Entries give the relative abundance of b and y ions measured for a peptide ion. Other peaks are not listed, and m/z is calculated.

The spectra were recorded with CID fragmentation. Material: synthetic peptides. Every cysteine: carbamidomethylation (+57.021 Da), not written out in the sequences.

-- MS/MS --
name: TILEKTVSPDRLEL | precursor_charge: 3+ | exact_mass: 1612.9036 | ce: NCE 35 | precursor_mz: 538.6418
No.	mass/charge	Height	label
1	215.139	103	b_2
2	371.708	175	y_6(2+)
3	393.242	10	b_7(2+)
4	415.224	103	y_7(2+)
5	436.758	41	b_8(2+)
6	457.266	21	b_4
7	464.759	10	y_8(2+)
8	485.284	10	b_9(2+)
9	515.282	21	y_9(2+)
10	530.330	21	y_4
11	579.330	41	y_10(2+)
12	643.851	175	y_11(2+)
13	645.357	21	y_5
14	677.390	21	b_12(2+)
15	686.408	10	b_6
16	700.393	999	y_12(2+)
17	741.912	124	b_13(2+)
18	742.409	247	y_6
19	756.935	31	y_13(2+)
20	785.477	31	b_7
21	829.441	51	y_7
22	872.509	51	b_8

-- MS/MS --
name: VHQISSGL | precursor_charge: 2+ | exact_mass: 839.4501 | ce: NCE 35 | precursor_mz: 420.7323
No.	mass/charge	Height	label
1	132.102	230	y_1
2	189.123	420	y_2
3	237.135	100	b_2
4	276.155	440	y_3
5	355.185	210	b_7(2+)
6	363.187	759	y_4
7	365.193	160	b_3
8	371.198	30	y_7(2+)
9	476.271	60	y_5
10	478.277	999	b_4
11	565.309	639	b_5
12	604.330	90	y_6
13	652.341	470	b_6
14	709.363	729	b_7

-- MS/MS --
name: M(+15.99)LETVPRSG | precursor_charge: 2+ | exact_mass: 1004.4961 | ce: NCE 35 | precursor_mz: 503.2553
No.	mass/charge	Height	label
1	261.127	250	b_2
2	319.172	30	y_3
3	373.196	20	y_7(2+)
4	390.169	300	b_3
5	416.225	999	y_4
6	422.223	40	b_7(2+)
7	429.738	40	y_8(2+)
8	465.739	290	b_8(2+)
9	491.217	110	b_4
10	515.294	130	y_5
11	590.285	200	b_5
12	616.341	500	y_6
13	687.338	10	b_6
14	745.384	619	y_7
15	858.468	30	y_8

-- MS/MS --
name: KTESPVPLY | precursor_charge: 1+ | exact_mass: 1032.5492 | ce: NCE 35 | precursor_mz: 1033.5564
No.	mass/charge	Height	label
1	359.193	10	b_3
2	392.218	280	y_3
3	446.225	40	b_4
4	491.286	20	y_4
5	543.277	20	b_5
6	588.339	140	y_5
7	642.346	999	b_6
8	675.371	90	y_6
9	739.398	30	b_7
10	852.483	629	b_8
11	905.461	30	y_8